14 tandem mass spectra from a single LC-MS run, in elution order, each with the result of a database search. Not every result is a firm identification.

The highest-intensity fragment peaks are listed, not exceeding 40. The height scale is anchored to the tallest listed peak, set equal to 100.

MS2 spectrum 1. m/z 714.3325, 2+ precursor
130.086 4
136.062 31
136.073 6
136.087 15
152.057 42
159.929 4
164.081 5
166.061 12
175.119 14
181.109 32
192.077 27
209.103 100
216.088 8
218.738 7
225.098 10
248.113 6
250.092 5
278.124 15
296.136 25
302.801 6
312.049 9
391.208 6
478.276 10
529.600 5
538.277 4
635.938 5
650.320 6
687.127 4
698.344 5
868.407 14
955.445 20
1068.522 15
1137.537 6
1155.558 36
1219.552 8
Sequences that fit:
  AHSLSGSM(+15.99)TTTYR (confidence 0.90)
Monoisotopic mass: 1426.6511 Da | Intensity explained: 49% | Backbone bonds with an ion: 3 of 12 | Protein: Exported protein (PMI1017, B4ETI9) | Protein's organism: Proteus mirabilis | Order taken from the database: A1-H2, L4-Y12
Marked peaks: 136.073 (imm Y), 175.119 (y(1)), 181.109 (a(2)), 209.103 (b(2)), 278.124 (b(3)-H2O), 296.136 (b(3)), 391.208 (b(4)-H2O), 955.445 (y(9)-CH4SO), 1155.558 (y(11)-CH4SO), 1219.552 (y(11))

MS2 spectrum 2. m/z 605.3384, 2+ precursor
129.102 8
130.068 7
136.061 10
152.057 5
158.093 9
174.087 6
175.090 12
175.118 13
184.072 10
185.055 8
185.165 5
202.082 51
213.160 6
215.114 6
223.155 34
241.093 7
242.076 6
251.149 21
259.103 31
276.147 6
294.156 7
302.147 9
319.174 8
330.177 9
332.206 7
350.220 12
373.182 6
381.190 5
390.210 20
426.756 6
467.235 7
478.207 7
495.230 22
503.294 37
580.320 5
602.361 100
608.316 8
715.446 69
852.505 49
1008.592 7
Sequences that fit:
  NSGVHIVLASGR (confidence 0.99)
Monoisotopic mass: 1208.6626 Da | Intensity explained: 90% | Backbone bonds with an ion: 9 of 11 | Protein: Phosphatase (yidA, B4EYB2) | Protein's organism: Proteus mirabilis | Order taken from the database: N1-S2, S10-G11
Marked peaks: 158.093 (y(1)-NH3), 174.087 (a(2)), 175.118 (y(1)), 184.072 (b(2)-H2O), 185.055 (b(2)-NH3), 185.165 (IV-CO internal), 202.082 (b(2)), 213.160 (IV internal), 215.114 (y(2)-NH3), 223.155 (HI-CO internal), 241.093 (b(3)-H2O), 242.076 (b(3)-NH3), 251.149 (HI internal), 259.103 (b(3)), 294.156 (GVH internal), 302.147 (y(3)-NH3), 319.174 (y(3)), 350.220 (VHI internal), 373.182 (y(4)-NH3), 381.190 (SGVH internal), 390.210 (y(4)), 426.756 (y(8)(2+)), 467.235 (a(5)), 478.207 (b(5)-NH3), 495.230 (b(5)), 503.294 (y(5)), 580.320 (a(6)), 602.361 (y(6)), 608.316 (b(6)), 715.446 (y(7)), 852.505 (y(8)), 1008.592 (y(10))

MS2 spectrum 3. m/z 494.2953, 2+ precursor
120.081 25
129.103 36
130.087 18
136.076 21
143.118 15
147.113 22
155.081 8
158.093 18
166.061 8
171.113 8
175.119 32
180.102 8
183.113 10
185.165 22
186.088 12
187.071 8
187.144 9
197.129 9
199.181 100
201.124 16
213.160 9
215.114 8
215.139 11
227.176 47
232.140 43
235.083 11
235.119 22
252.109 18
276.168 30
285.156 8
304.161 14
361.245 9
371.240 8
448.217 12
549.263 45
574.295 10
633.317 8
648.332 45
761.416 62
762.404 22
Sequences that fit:
  LIIVTSEGR (confidence 0.99)
Monoisotopic mass: 986.5760 Da | Intensity explained: 56% | Backbone bonds with an ion: 6 of 8 | Protein: histidine kinase (cpxA, B4F154) | Protein's organism: Proteus mirabilis | Order taken from the database: S6-E7
Marked peaks: 158.093 (y(1)-NH3), 175.119 (y(1)), 183.113 (VT-H2O internal), 185.165 (IV-CO internal), 187.071 (EG internal), 199.181 (a(2)), 201.124 (VT internal), 213.160 (IV internal), 215.114 (y(2)-NH3), 227.176 (b(2)), 232.140 (y(2)), 448.217 (y(4)), 549.263 (y(5)), 648.332 (y(6)), 761.416 (y(7))

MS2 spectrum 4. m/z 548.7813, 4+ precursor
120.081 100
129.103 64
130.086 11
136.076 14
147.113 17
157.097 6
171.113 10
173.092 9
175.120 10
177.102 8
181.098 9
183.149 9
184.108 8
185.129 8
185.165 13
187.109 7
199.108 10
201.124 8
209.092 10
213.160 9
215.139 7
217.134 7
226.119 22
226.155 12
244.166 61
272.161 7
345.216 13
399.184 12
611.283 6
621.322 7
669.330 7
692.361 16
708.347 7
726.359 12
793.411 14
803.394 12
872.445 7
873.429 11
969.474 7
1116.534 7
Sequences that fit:
  DKPYHGTIGFVSPTAEFTPK (confidence 0.90)
Monoisotopic mass: 2191.0950 Da | Intensity explained: 76% | Backbone bonds with an ion: 8 of 19 | Protein: HlyD-family secretion protein (PMI0618, B4ESV8) | Protein's organism: Proteus mirabilis | Order taken from the database: D1-G9, V11-P13, E16-F17
Marked peaks: 120.081 (imm F), 129.103 (y(1)-H2O), 130.086 (y(1)-NH3), 136.076 (imm Y), 147.113 (y(1)), 171.113 (IG internal), 173.092 (TA internal), 181.098 (PT-H2O internal), 187.109 (VS internal), 199.108 (PT internal), 215.139 (TI internal), 226.119 (b(2)-H2O), 226.155 (y(2)-H2O), 244.166 (y(2)), 272.161 (GTI internal), 345.216 (y(3)), 399.184 (PTAE internal), 621.322 (y(5)), 692.361 (y(6)), 793.411 (y(7)), 872.445 (y(8)-H2O), 873.429 (y(8)-NH3), 969.474 (b(9)), 1116.534 (b(10))

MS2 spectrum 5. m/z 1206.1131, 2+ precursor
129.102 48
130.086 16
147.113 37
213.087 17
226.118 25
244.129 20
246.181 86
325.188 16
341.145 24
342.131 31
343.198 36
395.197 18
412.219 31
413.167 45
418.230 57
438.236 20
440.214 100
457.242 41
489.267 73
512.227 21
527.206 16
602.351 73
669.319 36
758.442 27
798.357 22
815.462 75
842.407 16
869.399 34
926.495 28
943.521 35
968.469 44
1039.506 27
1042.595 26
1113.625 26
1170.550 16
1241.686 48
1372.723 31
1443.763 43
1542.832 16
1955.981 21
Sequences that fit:
  KDVNPDEAVAMGAAVQGGVLAGDVK (confidence 0.99)
Monoisotopic mass: 2410.2162 Da | Intensity explained: 88% | Backbone bonds with an ion: 19 of 24 | Protein: Chaperone protein DnaK (dnaK, B4F2V5) | Protein's organism: Proteus mirabilis | Order taken from the database: K1-D2, P5-D6, G12-A13, G18-V19, G22-D23
Marked peaks: 129.102 (y(1)-H2O), 130.086 (y(1)-NH3), 147.113 (y(1)), 213.087 (PD internal), 226.118 (b(2)-H2O), 244.129 (b(2)), 246.181 (y(2)), 325.188 (b(3)-H2O), 342.131 (PDE internal), 343.198 (b(3)), 413.167 (PDEA internal), 418.230 (y(4)), 440.214 (b(4)-NH3), 457.242 (b(4)), 489.267 (y(5)), 602.351 (y(6)), 669.319 (b(6)), 758.442 (y(8)), 798.357 (b(7)), 815.462 (y(9)), 869.399 (b(8)), 926.495 (y(10)-NH3), 943.521 (y(10)), 968.469 (b(9)), 1039.506 (b(10)), 1042.595 (y(11)), 1113.625 (y(12)), 1170.550 (b(11)), 1241.686 (y(14)), 1372.723 (y(15)), 1443.763 (y(16)), 1542.832 (y(17))

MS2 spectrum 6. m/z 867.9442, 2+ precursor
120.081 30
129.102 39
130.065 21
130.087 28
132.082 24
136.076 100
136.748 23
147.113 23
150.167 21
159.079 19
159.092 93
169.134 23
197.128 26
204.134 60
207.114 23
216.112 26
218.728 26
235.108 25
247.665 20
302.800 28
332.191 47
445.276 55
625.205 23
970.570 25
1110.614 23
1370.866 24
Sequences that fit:
  YAGWSAELGQNILQGK (confidence 0.90)
Monoisotopic mass: 1733.8737 Da | Intensity explained: 59% | Backbone bonds with an ion: 6 of 15 | Protein: Xylose isomerase (xylA, B4F2V8) | Protein's organism: Proteus mirabilis | Order taken from the database: Y1-A2, G3-E7, L8-I12
Marked peaks: 129.102 (y(1)-H2O), 130.087 (y(1)-NH3), 136.076 (imm Y), 147.113 (y(1)), 159.092 (imm W), 204.134 (y(2)), 207.114 (a(2)), 235.108 (b(2)), 332.191 (y(3)), 445.276 (y(4)), 970.570 (y(9))

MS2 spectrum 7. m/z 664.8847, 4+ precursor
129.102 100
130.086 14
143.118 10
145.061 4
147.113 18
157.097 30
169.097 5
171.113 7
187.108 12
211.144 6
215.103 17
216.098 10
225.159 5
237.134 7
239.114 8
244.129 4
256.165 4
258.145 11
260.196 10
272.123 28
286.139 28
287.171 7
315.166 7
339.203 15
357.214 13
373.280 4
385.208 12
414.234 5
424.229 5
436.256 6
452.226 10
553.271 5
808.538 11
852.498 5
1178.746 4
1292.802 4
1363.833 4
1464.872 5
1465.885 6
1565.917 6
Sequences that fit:
  GVVDGLVSGAVHTTANTIRPPLQLIK (confidence 0.90)
Monoisotopic mass: 2655.5072 Da | Intensity explained: 89% | Backbone bonds with an ion: 11 of 25 | Protein: Phosphate acetyltransferase (pta, B4EZE0) | Protein's organism: Proteus mirabilis | Order taken from the database: G1-V2, D4-H12, T17-R19, P20-Q23
Marked peaks: 129.102 (a(2)), 130.086 (y(1)-NH3), 143.118 (GL-CO internal), 145.061 (SG internal), 147.113 (y(1)), 157.097 (b(2)), 169.097 (VS-H2O internal), 171.113 (GL internal), 187.108 (VS internal), 211.144 (PL internal), 215.103 (VD internal), 216.098 (NT internal), 237.134 (VH internal), 239.114 (HT internal), 244.129 (VSG internal), 256.165 (b(3)), 260.196 (y(2)), 272.123 (VDG internal), 286.139 (DGL internal), 315.166 (VSGA internal), 339.203 (PLQ internal), 357.214 (GLVS internal), 373.280 (y(3)), 385.208 (VDGL internal), 436.256 (PPLQ internal), 808.538 (y(7)), 1178.746 (y(10)), 1292.802 (y(11)), 1363.833 (y(12)), 1464.872 (y(13)), 1465.885 (y(13) 13C), 1565.917 (y(14))

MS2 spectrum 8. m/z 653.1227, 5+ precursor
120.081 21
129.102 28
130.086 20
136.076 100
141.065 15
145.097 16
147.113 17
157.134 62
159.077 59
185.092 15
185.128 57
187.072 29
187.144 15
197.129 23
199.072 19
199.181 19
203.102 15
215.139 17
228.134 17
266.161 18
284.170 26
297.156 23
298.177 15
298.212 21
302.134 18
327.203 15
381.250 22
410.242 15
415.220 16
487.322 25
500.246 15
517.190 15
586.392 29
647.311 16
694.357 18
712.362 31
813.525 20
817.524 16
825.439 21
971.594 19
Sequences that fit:
  DANDTGSSEVQIALLTAEINHLQGHFSEHK (confidence 0.60)
  something else (confidence 0.40)
Marked peaks: 120.081 (imm F), 129.102 (y(1)-H2O), 130.086 (y(1)-NH3), 147.113 (y(1)), 159.077 (a(2)), 187.072 (b(2)), 266.161 (y(2)-H2O), 284.170 (y(2)), 298.212 (IAL internal), 302.134 (TAE internal), 415.220 (LTAE internal), 500.246 (y(4)), 517.190 (b(5)), 647.311 (y(5))

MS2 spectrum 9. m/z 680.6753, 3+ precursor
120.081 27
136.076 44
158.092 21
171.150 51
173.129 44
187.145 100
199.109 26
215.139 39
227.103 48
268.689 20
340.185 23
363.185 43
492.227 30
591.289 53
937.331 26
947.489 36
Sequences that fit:
  VVPELTFAYDNSLVEGMR (confidence 0.60)
  something else (confidence 0.40)
Marked peaks: 120.081 (imm F), 136.076 (imm Y), 158.092 (y(1)-NH3), 171.150 (a(2)), 187.145 (LT-CO internal), 199.109 (PE-CO internal), 215.139 (LT internal), 227.103 (PE internal), 340.185 (PEL internal), 363.185 (y(3)), 492.227 (y(4)), 591.289 (y(5))

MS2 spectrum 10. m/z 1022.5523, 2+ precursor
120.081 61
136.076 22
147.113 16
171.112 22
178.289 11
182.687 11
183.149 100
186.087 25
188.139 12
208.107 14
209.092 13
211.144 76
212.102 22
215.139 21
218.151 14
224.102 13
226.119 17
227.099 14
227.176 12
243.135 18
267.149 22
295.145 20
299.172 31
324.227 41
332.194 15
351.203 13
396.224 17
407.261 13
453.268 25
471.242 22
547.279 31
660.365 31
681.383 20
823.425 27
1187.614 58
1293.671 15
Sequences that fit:
  LGQPILELDLEYLNTNAK (confidence 0.99)
Monoisotopic mass: 2043.0888 Da | Intensity explained: 38% | Backbone bonds with an ion: 10 of 17 | Protein: N-acetylglucosamine-specific PTS system, EIICBA component (nagE, B4ESJ1) | Protein's organism: Proteus mirabilis | Order taken from the database: L1-G2, I5-E7, L8-E11, N14-T15
Marked peaks: 136.076 (imm Y), 147.113 (y(1)), 171.112 (b(2)), 218.151 (y(2)), 299.172 (b(3)), 324.227 (PIL internal), 332.194 (y(3)), 396.224 (b(4)), 453.268 (PILE internal), 471.242 (LELD internal), 547.279 (y(5)), 660.365 (y(6)), 681.383 (PILELD internal), 823.425 (y(7)), 1293.671 (y(11))

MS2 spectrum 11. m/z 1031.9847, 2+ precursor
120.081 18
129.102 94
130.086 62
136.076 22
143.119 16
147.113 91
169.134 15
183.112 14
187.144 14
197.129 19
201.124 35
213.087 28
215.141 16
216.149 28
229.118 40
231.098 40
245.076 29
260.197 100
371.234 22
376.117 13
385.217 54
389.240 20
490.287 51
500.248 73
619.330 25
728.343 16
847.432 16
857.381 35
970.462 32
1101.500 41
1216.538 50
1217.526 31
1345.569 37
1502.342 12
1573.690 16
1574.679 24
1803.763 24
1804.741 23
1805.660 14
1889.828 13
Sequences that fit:
  DIRDPMELMDEVETELK (confidence 0.99)
Monoisotopic mass: 2061.9599 Da | Intensity explained: 79% | Backbone bonds with an ion: 14 of 16 | Protein: Peptide chain release factor 3 (prfC, B4EWB0) | Protein's organism: Proteus mirabilis | Order taken from the database: D1-I2, P5-M6
Marked peaks: 129.102 (y(1)-H2O), 130.086 (y(1)-NH3), 147.113 (y(1)), 201.124 (a(2)), 213.087 (DP internal), 229.118 (b(2)), 231.098 (ET internal), 245.076 (DE internal), 260.197 (y(2)), 371.234 (y(3)-H2O), 376.117 (MDE internal), 385.217 (b(3)), 389.240 (y(3)), 490.287 (y(4)), 500.248 (b(4)), 619.330 (y(5)), 728.343 (b(6)), 847.432 (y(7)), 857.381 (b(7)), 970.462 (b(8)), 1101.500 (b(9)), 1216.538 (b(10)), 1345.569 (b(11)), 1573.690 (b(13)), 1803.763 (b(15))

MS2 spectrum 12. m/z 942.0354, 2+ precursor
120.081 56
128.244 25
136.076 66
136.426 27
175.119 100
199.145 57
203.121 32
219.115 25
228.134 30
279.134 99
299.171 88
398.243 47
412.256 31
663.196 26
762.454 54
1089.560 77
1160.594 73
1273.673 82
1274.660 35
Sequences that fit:
  VVLNALLAPDDLVLFDR (confidence 0.90)
Monoisotopic mass: 1882.0564 Da | Intensity explained: 68% | Backbone bonds with an ion: 6 of 16 | Protein: ornithine decarboxylase (speF, B4EUP2) | Protein's organism: Proteus mirabilis | Order taken from the database: L3-L6, P9-D11, L12-D16
Marked peaks: 120.081 (imm F), 175.119 (y(1)), 199.145 (b(2)), 228.134 (LN internal), 299.171 (LNA internal), 398.243 (VLNA internal), 412.256 (LNAL internal), 762.454 (y(6)), 1089.560 (y(9)), 1160.594 (y(10)), 1273.673 (y(11))

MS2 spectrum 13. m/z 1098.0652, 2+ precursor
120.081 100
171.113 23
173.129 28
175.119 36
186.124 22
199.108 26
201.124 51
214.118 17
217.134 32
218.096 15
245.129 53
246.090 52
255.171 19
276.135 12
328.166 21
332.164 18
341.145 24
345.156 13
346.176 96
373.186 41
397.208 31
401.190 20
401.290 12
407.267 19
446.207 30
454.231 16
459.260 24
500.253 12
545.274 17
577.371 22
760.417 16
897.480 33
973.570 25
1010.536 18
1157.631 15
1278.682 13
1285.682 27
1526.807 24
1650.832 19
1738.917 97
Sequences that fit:
  SLMNVPFQMSSPALDAVFLK (confidence 0.90)
Monoisotopic mass: 2194.1166 Da | Intensity explained: 34% | Backbone bonds with an ion: 8 of 19 | Protein: Phosphoserine aminotransferase (serC, B4ET24) | Protein's organism: Proteus mirabilis | Order taken from the database: S1-L2, P6-Q8, M9-S11, P12-D15, A16-V17, F18-K20
Marked peaks: 120.081 (imm F), 173.129 (a(2)), 201.124 (b(2)), 332.164 (b(3)), 345.156 (MNV internal), 373.186 (PFQ internal), 397.208 (PALD internal), 407.267 (y(3)), 446.207 (b(4)), 545.274 (b(5)), 577.371 (y(5)), 973.570 (y(9)), 1278.682 (y(12))

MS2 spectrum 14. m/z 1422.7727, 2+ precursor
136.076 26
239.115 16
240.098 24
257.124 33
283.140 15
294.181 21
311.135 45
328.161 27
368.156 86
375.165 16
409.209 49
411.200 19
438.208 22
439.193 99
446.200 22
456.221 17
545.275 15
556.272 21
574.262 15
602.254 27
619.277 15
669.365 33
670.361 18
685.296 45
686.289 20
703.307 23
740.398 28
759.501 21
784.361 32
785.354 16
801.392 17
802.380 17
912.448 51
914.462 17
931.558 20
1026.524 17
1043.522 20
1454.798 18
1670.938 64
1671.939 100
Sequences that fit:
  QQAGAYTVIEIPPVDFLAGDLTTLIAK (confidence 0.90)
Monoisotopic mass: 2843.5321 Da | Intensity explained: 70% | Backbone bonds with an ion: 7 of 26 | Protein: Meso-diaminopimelate D-dehydrogenase (PMI0150, B4EU88) | Protein's organism: Proteus mirabilis | Order taken from the database: G4-A5, T7-I11, P12-A18, G19-D20, L21-K27
Marked peaks: 136.076 (imm Y), 239.115 (b(2)-H2O), 240.098 (b(2)-NH3), 257.124 (b(2)), 294.181 (PPV internal), 311.135 (b(3)-NH3), 328.161 (b(3)), 368.156 (b(4)-NH3), 409.209 (PPVD internal), 438.208 (b(5)-H2O), 439.193 (b(5)-NH3), 456.221 (b(5)), 602.254 (b(6)-NH3), 619.277 (b(6)), 669.365 (PPVDFL internal), 703.307 (b(7)-NH3), 759.501 (y(7)), 801.392 (b(8)-H2O), 802.380 (b(8)-NH3), 914.462 (b(9)-H2O), 931.558 (y(9)), 1043.522 (b(10)-H2O), 1670.938 (y(16)), 1671.939 (y(16) 13C)

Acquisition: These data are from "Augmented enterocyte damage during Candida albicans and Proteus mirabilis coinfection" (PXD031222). Species listed for the study: Candida albicans and Proteus mirabilis HI4320. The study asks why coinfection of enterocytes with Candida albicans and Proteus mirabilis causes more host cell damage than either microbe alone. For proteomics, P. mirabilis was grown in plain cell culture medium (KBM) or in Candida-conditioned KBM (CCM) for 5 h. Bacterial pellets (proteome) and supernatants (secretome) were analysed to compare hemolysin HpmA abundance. Experimental condition: strain: HI4320; medium: KBM cell culture medium; treatment: none (unconditioned medium); time: 5 h. Digestion was done with trypsin. The instrument used was Q Exactive HF.